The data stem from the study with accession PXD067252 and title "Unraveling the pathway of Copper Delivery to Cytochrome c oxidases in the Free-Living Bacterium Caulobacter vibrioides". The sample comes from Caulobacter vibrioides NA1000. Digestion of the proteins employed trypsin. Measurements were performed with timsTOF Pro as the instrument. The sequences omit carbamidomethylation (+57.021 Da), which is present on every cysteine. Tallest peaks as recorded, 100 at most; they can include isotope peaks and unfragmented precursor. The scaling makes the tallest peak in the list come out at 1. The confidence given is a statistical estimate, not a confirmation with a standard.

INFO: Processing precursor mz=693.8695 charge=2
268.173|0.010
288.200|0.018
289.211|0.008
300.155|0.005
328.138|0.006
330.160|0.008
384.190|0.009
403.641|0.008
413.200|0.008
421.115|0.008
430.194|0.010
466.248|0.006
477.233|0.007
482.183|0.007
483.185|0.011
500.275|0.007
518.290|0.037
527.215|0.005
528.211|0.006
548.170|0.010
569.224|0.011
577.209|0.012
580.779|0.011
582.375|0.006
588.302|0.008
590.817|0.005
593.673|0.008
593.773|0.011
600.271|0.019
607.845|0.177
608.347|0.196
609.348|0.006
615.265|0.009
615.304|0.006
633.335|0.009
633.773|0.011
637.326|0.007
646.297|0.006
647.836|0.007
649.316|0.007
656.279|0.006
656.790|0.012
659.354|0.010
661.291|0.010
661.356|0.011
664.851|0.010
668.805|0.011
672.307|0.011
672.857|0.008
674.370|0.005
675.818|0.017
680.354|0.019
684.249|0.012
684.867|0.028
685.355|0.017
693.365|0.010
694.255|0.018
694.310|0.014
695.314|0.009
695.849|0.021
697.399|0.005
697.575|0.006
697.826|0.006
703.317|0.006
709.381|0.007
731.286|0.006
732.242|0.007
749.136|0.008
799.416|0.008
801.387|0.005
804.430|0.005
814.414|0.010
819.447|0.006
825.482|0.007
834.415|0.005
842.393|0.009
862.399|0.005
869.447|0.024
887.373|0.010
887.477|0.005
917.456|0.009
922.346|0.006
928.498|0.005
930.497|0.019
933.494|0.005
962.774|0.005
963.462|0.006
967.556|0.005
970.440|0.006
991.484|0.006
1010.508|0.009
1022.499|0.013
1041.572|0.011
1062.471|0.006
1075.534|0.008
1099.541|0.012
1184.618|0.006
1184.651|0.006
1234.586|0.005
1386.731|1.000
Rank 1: GDKRPSLDTELR (confidence 0.90)
Theoretical neutral mass: 1385.7263 Da
Mass error: -1.3 ppm
From protein: histidine kinase (CCNA_00623, A0A0H3C466)
Taxon: Caulobacter vibrioides
Neutral mass: 1385.724 Da
Order not fixed by the main ion series: G1-D2, K3-R4, P5-D8, T9-E10, L11-R12
What each peak is: p 1386.731; y10^2+ isotope 608.347; y10^2+ 607.845; y4 518.290; p-H2O^2+ 684.867; b8 869.447; y8 930.497; y2 288.200; p-NH3^2+ 685.355; b10 1099.541; b9-NH3^2+ 477.233; y4-H2O 500.275; y5-H2O 615.304